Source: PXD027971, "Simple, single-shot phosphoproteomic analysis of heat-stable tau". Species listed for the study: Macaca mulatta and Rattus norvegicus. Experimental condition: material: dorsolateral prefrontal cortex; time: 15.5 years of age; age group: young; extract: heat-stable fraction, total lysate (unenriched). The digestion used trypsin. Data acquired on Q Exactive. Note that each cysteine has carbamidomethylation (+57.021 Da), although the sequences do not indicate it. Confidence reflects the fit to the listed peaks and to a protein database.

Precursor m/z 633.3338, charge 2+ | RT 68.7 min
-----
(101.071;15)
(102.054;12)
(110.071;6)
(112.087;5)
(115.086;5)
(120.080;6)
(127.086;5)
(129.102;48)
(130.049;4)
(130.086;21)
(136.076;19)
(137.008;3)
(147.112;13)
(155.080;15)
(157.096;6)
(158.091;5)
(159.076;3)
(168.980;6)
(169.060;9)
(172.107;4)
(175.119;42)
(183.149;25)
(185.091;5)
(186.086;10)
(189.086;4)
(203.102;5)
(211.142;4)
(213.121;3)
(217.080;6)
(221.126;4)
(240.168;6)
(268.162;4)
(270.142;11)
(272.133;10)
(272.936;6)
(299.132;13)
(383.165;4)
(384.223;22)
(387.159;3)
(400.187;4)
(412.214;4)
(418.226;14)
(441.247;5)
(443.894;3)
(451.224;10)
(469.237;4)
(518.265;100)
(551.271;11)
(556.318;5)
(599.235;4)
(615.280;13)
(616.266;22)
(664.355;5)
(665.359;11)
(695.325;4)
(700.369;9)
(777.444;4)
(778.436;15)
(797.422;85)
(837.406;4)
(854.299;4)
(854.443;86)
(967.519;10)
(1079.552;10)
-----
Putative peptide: SGGPIGPGSGPNLR
Reliability: 90%
Mass error: +0.5 ppm
Matched intensity: 36%
Measured neutral mass: 1264.653 Da
Peak identities:
-----
(101.071;15) <unassigned>
(102.054;12) <unassigned>
(110.071;6) <unassigned>
(112.087;5) <immonium R-NH3>
(115.086;5) <unassigned>
(120.080;6) <unassigned>
(127.086;5) <unassigned>
(129.102;48) <unassigned>
(130.049;4) <unassigned>
(130.086;21) <unassigned>
(136.076;19) <unassigned>
(137.008;3) <unassigned>
(147.112;13) <unassigned>
(155.080;15) <unassigned>
(157.096;6) <unassigned>
(158.091;5) <y1-NH3>
(159.076;3) <unassigned>
(168.980;6) <unassigned>
(169.060;9) <unassigned>
(172.107;4) <unassigned>
(175.119;42) <y1>
(183.149;25) <unassigned>
(185.091;5) <unassigned>
(186.086;10) <unassigned>
(189.086;4) <unassigned>
(203.102;5) <unassigned>
(211.142;4) <unassigned>
(213.121;3) <unassigned>
(217.080;6) <unassigned>
(221.126;4) <unassigned>
(240.168;6) <unassigned>
(268.162;4) <int. GPI>
(270.142;11) <unassigned>
(272.133;10) <unassigned>
(272.936;6) <unassigned>
(299.132;13) <b4>
(383.165;4) <unassigned>
(384.223;22) <a5>
(387.159;3) <unassigned>
(400.187;4) <unassigned>
(412.214;4) <b5>
(418.226;14) <unassigned>
(441.247;5) <unassigned>
(443.894;3) <unassigned>
(451.224;10) <b6-H2O>
(469.237;4) <b6>
(518.265;100) <unassigned>
(551.271;11) <unassigned>
(556.318;5) <y5>
(599.235;4) <unassigned>
(615.280;13) <unassigned>
(616.266;22) <unassigned>
(664.355;5) <unassigned>
(665.359;11) <unassigned>
(695.325;4) <unassigned>
(700.369;9) <y7>
(777.444;4) <unassigned>
(778.436;15) <unassigned>
(797.422;85) <y8>
(837.406;4) <y9-NH3>
(854.299;4) <unassigned>
(854.443;86) <y9>
(967.519;10) <y10>
(1079.552;10) <unassigned>
-----